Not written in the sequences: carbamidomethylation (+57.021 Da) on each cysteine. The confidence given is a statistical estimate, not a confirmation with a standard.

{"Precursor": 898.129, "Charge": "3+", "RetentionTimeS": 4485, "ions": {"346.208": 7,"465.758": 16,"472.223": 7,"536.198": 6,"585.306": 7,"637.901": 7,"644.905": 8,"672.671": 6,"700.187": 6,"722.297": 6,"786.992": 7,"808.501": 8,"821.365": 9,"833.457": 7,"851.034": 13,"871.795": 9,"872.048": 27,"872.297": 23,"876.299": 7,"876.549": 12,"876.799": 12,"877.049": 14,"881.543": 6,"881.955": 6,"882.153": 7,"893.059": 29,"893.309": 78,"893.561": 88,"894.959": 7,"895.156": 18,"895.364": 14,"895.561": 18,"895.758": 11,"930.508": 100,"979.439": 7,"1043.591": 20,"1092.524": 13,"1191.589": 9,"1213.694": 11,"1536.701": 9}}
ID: YGDAESVVTGIVGCAGLLPTMAAIAAGK
How sure: 0.90
Modifications: only the fixed ones
Calculated mass: 2691.3612 Da
Matched intensity: 35%
Cleavages seen: 12 of 27
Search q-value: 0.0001
Species: Synechocystis sp.
Measured neutral mass: 2691.365 Da
Order taken from the database: Y1-E5, S6-V7, T9-G10, G13-A15, T20-I24, A25-K28
Assignments: [(346.208, "y4"), (465.758, "y10++"), (472.223, "internal-PTMAA"), (536.198, "b5"), (585.306, "internal-PTMAAI"), (722.297, "b7"), (821.365, "b8"), (833.457, "y9"), (930.508, "y10"), (979.439, "b10"), (1043.591, "y11"), (1092.524, "b11"), (1191.589, "b12"), (1213.694, "y13"), (1536.701, "b16")]

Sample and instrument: Taxon: Synechocystis sp. PCC 6803 substr. GT-I. Conditions of this sample: strain: PCC 6803 substrain GT-I; material: cells; medium: BG-11; setting: turbidostat photobioreactor, artificial day-night light regime, 7% CO2. enzyme=trypsin. Note that the data were acquired on Q Exactive HF with HCD fragmentation.